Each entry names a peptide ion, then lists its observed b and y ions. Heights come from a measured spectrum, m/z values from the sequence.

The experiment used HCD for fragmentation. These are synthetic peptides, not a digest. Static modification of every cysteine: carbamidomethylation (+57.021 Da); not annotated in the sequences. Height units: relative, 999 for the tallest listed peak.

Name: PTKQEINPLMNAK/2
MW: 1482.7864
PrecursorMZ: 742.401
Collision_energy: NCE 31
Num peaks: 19
147.113 270 y1
199.108 180 b2
218.150 210 y2
327.203 280 b3
332.193 300 y3
455.261 480 b4
463.233 350 y4
584.304 250 b5
643.350 949 y11++
669.348 180 b12++
673.370 999 y6
693.874 190 y12++
697.388 210 b6
787.413 609 y7
811.431 240 b7
900.497 569 y8
1029.540 569 y9
1157.598 639 y10
1285.693 210 y11

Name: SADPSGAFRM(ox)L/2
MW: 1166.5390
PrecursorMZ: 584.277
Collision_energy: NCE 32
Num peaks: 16
159.076 390 b2
274.103 320 b3
279.137 30 y2
371.156 20 b4
435.238 60 y3
447.729 999 y8++
458.188 10 b5
505.242 110 y9++
582.307 210 y4
586.247 30 b7
653.344 120 y5
710.365 450 y6
797.397 589 y7
889.416 10 b9
894.450 679 y8
1009.477 120 y9

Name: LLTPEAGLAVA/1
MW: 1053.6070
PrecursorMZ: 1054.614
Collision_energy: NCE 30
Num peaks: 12
189.123 67 y2
227.175 355 b2
328.223 289 b3
501.303 89 y6
554.318 133 b5
625.356 244 b6
682.377 710 b7
727.398 999 y8
795.461 466 b8
828.446 155 y9
866.498 555 b9
965.567 133 b10

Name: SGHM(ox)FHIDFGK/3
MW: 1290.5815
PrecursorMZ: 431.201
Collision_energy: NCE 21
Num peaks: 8
351.203 749 y3
357.145 749 b6++
466.230 500 y4
471.200 999 b8++
505.742 500 y8++
573.245 500 b10++
574.271 749 y9++
579.314 500 y5

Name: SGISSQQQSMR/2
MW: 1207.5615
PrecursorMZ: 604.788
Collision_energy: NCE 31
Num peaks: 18
145.061 30 b2
175.119 90 y1
258.145 200 b3
306.159 60 y2
345.177 140 b4
389.187 30 y6++
393.191 190 y3
432.703 30 y7++
476.219 90 y8++
521.250 190 y4
532.761 180 y9++
561.272 30 y10++
649.309 300 y5
688.326 10 b7
777.367 350 y6
864.399 789 y7
951.431 999 y8
1064.515 30 y9

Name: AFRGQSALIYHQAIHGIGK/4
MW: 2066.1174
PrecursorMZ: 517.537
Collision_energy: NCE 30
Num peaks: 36
147.113 180 y1
204.134 270 y2
219.113 40 b2
256.153 50 y5++
317.218 40 y3
320.851 60 y9+++
324.167 50 b6++
359.685 160 b7++
374.240 270 y4
375.205 290 y10+++
412.900 110 y11+++
416.227 60 b8++
432.235 40 b4
450.594 180 y12+++
480.772 909 y9++
511.299 230 y5
560.294 160 b5
562.304 999 y10++
565.302 50 b15+++
584.309 110 b16+++
617.011 160 y17+++
618.846 739 y11++
647.326 330 b6
666.034 310 y18+++
675.388 659 y12++
686.860 110 b12++
695.420 130 y7
710.907 130 y13++
718.363 809 b7
722.378 150 b13++
754.423 60 y14++
778.920 110 b14++
823.478 280 y8
831.447 649 b8
944.531 160 b9
960.537 60 y9

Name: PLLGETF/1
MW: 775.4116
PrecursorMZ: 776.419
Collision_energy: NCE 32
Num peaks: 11
166.086 80 y1
211.144 999 b2
267.134 250 y2
324.228 300 b3
381.250 160 b4
396.177 10 y3
453.198 20 y4
510.292 280 b5
566.282 110 y5
611.340 120 b6
679.366 10 y6

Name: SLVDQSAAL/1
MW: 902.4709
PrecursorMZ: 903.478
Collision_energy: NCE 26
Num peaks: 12
201.123 340 b2
203.139 40 y2
300.192 310 b3
361.208 100 y4
415.219 350 b4
489.267 270 y5
543.277 579 b5
604.294 240 y6
630.309 699 b6
701.346 829 b7
703.362 120 y7
772.384 999 b8